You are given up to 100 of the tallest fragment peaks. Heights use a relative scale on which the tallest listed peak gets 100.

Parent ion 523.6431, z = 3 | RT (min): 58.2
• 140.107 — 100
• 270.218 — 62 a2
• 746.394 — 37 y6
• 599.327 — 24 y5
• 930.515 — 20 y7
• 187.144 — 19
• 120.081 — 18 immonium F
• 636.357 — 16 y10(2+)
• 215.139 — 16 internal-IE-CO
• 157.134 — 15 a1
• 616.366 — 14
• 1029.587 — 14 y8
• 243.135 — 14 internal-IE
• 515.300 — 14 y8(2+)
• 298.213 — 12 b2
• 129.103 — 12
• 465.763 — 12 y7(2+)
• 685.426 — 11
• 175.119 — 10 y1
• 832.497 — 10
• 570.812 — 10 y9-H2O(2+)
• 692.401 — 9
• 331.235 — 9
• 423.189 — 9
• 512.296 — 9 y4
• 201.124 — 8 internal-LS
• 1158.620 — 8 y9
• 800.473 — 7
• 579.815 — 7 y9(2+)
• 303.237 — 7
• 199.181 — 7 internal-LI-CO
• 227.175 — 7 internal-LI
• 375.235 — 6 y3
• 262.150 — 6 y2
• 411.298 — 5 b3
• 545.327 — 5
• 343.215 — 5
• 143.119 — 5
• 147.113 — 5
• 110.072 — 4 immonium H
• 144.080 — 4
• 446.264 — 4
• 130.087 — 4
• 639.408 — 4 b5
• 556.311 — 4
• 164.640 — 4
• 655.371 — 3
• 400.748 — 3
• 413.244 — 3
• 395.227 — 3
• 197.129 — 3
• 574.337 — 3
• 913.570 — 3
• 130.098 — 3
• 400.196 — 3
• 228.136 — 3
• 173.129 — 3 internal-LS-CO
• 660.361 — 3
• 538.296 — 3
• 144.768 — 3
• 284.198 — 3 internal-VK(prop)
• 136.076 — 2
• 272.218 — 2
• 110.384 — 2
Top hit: K(prop)LIEVK(prop)FSHLSR
Estimated probability: 0.90
PTMs: propionylation on K1 and propionylation on K6
Formula: C73H121N19O19
Share of listed intensity explained: 56%
Bond coverage: 10 of 11
Source protein: Glycylpeptide N-tetradecanoyltransferase 1 (NMT1, P30419)
Protein positions: 305-316
Species: Homo sapiens
Observed mass: 1567.907 Da
Residues whose order the peaks leave open: K1-L2

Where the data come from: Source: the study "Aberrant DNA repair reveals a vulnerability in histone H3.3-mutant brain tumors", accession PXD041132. Source species: Homo sapiens. Recorded for this sample: strain: U2OS; material: cells (histone gel bands from total extract). Digestion was done with trypsin. The peptide ions were fragmented by HCD; the mass spectrometer was Q Exactive HF.